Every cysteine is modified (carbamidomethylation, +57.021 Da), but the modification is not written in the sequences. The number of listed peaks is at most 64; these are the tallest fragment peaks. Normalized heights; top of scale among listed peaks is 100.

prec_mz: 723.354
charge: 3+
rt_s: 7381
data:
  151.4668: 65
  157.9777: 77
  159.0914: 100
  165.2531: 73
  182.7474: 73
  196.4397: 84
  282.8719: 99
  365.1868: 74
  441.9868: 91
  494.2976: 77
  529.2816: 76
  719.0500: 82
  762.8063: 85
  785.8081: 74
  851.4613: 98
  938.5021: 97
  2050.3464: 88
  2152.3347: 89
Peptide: QIWTLEQSDESSGNVFSLK
Posterior probability: 0.60
Ion assignments: 159.0914 Imm-W; 851.4613 y8; 938.5021 y9; 494.2976 y4; 529.2816 b4

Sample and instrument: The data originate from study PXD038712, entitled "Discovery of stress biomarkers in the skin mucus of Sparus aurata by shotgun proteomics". The sample material stems from Sparus aurata. Sample conditions: material: skin mucus; treatment: hypoxia. Protease: trypsin. Spectra were acquired on Q Exactive.